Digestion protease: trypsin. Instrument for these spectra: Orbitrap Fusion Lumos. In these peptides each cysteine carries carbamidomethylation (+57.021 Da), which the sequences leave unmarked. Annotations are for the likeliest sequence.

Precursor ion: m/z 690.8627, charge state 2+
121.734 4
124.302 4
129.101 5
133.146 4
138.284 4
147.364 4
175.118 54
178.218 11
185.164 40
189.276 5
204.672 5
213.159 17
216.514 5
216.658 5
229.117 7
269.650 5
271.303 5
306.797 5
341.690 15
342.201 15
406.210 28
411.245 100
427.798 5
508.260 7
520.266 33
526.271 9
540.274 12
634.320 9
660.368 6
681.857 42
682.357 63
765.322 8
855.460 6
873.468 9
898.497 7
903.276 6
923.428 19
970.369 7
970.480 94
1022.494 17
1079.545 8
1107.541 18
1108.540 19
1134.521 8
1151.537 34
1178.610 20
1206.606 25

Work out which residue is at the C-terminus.
R, arginine.

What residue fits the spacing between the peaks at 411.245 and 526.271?
Gap 115.026: aspartate (D), residue mass 115.027.

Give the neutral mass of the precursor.
1379.711 Da [(m/z − 1.00728) × 2].

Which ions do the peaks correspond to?
y1 = 175.118; a2 = 185.164; b2 = 213.159; int VE = 229.117; y5²⁺ = 341.690; b3 = 342.201; y6²⁺ = 406.210; y3 = 411.245; y4-H2O = 508.260; y8²⁺ = 520.266; y4 = 526.271; y10²⁺ = 634.320; precursor-H2O²⁺ = 681.857; precursor-H2O²⁺ 13C = 682.357; b7 = 855.460; y7-NH3 = 923.428; b8 = 970.480; y8-NH3 = 1022.494; a9 = 1079.545; b9 = 1107.541; b9 13C = 1108.540; y9-NH3 = 1151.537; a10 = 1178.610; b10 = 1206.606

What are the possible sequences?
IVEVEERDHVR
Probability: 99%

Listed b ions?
b2, b3, b7, b8, b9 and b10.

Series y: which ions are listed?
y1, y3, y4, y5, y6, y8 and y10.

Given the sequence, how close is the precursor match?
The calculated value is m/z 690.8651, and the resulting error is -3.5 ppm.

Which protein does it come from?
Polynucleotide adenylyltransferase/metal dependent phosphohydrolase (Fjoh_4906, A5FA68), residues 421 to 431.